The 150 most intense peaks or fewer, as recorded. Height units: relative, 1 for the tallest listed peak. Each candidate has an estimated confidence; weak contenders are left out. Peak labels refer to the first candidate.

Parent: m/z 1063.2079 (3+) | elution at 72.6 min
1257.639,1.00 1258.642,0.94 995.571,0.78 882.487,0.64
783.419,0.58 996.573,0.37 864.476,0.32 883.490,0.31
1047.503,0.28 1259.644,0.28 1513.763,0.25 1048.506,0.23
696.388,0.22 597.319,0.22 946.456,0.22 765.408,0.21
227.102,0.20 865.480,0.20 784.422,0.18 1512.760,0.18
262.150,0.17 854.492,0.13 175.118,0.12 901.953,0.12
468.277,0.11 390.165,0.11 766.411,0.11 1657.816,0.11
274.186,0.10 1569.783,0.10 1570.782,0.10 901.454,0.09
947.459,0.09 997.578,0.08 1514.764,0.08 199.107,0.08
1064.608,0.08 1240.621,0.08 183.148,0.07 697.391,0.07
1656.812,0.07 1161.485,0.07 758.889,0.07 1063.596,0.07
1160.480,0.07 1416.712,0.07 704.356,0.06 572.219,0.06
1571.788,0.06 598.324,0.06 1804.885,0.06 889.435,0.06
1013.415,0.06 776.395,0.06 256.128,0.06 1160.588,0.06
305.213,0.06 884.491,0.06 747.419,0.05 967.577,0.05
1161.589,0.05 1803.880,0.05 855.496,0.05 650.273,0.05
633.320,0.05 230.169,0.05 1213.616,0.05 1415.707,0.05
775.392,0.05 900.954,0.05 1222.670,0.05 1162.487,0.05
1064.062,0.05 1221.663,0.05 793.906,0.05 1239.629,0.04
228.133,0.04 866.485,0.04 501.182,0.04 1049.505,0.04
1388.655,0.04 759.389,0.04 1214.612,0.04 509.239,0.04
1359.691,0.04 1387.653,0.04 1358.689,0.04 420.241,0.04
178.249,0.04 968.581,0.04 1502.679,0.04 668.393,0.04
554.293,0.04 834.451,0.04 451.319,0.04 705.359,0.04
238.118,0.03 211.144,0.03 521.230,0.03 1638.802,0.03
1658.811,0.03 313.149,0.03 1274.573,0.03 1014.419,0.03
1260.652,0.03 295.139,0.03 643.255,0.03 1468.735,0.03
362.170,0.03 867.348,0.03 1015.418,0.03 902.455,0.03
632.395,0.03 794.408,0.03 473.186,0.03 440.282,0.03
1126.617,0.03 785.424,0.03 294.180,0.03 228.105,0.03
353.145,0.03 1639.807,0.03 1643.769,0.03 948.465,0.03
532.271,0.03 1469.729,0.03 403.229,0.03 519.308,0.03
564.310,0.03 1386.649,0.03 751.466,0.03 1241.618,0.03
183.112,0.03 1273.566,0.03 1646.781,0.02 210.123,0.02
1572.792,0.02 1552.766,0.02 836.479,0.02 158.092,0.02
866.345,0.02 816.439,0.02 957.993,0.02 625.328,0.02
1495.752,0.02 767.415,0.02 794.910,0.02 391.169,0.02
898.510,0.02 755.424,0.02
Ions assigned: 175.118 (y1 +R), 274.186 (y2 +V), 403.229 (y3 +E), 532.271 (y4 +E), 633.320 (y5 +T), 704.356 (y6 +A), 775.392 (y7 +A), 889.435 (y8 +N), 946.456 (y9 +G), 1047.503 (y10 +T), 1160.588 (y11 +L), 1257.639 (y12 +P), 1358.689 (y13 +T), 1415.707 (y14 +G), 1512.760 (y15 +P), 1569.783 (y16 +G), 1656.812 (y17 +S), 1803.880 (y18 +F), 468.277 (b1 +[TMTpro]-Y), 597.319 (b2 +E), 696.388 (b3 +V), 783.419 (b4 +S), 882.487 (b5 +V), 995.571 (b6 +I), 1221.663 (b8 +PE), 158.092 (y1-NH3), 1239.629 (y12-H2O), 1240.621 (y12-NH3), 1552.766 (y16-NH3), 776.395 (y16-H2O²⁺), 1638.802 (y17-H2O), 765.408 (b4-H2O), 864.476 (b5-H2O), 440.282 (a1), 668.393 (a3), 755.424 (a4), 854.492 (a5), 967.577 (a6), 183.148 (IP-CO internal), 199.107 (TP internal), 211.144 (IP internal), 227.102 (PE internal), 238.118 (PGT-H2O internal), 256.128 (PGT internal), 313.149 (GPGT internal), 390.165 (PEY internal), 554.293 (PLTGNA internal), 305.213 (intact tag), 228.105 (PE internal isotope), 391.169 (PEY internal isotope), 598.324 (b2 isotope), 697.391 (b3 isotope), 705.359 (y6 isotope), 766.411 (b4-H2O isotope), 767.415 (b4-H2O 2nd isotope), 784.422 (b4 isotope), 785.424 (b4 2nd isotope), 855.496 (a5 isotope), 865.480 (b5-H2O isotope), 866.485 (b5-H2O 2nd isotope), 883.490 (b5 isotope), 884.491 (b5 2nd isotope), 947.459 (y9 isotope), 948.465 (y9 2nd isotope), 968.581 (a6 isotope), 996.573 (b6 isotope), 997.578 (b6 2nd isotope), 1048.506 (y10 isotope), 1049.505 (y10 2nd isotope), 1161.589 (y11 isotope), 1222.670 (b8 isotope), 1241.618 (y12-NH3 isotope), 1258.642 (y12 isotope), 1259.644 (y12 2nd isotope), 1260.652 (y12 3rd isotope), 1359.691 (y13 isotope), 1416.712 (y14 isotope), 1513.763 (y15 isotope), 1514.764 (y15 2nd isotope), 1570.782 (y16 isotope), 1571.788 (y16 2nd isotope), 1572.792 (y16 3rd isotope), 1639.807 (y17-H2O isotope), 1657.816 (y17 isotope), 1658.811 (y17 2nd isotope), 1804.885 (y18 isotope)
Rank 1: [TMTpro]-YEVSVIPEYFSGPGTPLTGNAATEEVR
Estimated confidence: 0.99
Next best: none in contention
PTMs: a TMTpro tag on the N-terminus
Molecular formula: C137[13C]7H220N32[15N]2O47
Error: -0.8 ppm
Intensity explained: 81%
Bond coverage: 25 of 26
Source protein: Collagen alpha-1(XII) chain (COL12A1, Q99715)
Residues: 788-814
Protein's organism: Homo sapiens

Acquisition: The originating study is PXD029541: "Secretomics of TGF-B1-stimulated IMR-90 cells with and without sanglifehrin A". The sample derives from Homo sapiens. The study asks whether the natural product sanglifehrin A, which targets the collagen chaperone cyclophilin B, reduces collagen secretion by activated myofibroblasts. The secreted proteins of TGF-beta1-stimulated IMR-90 lung fibroblasts, with and without sanglifehrin A, were profiled by TMT-labelled quantitative proteomics. Each run holds a fraction of one multiplexed pool. Enzyme: trypsin.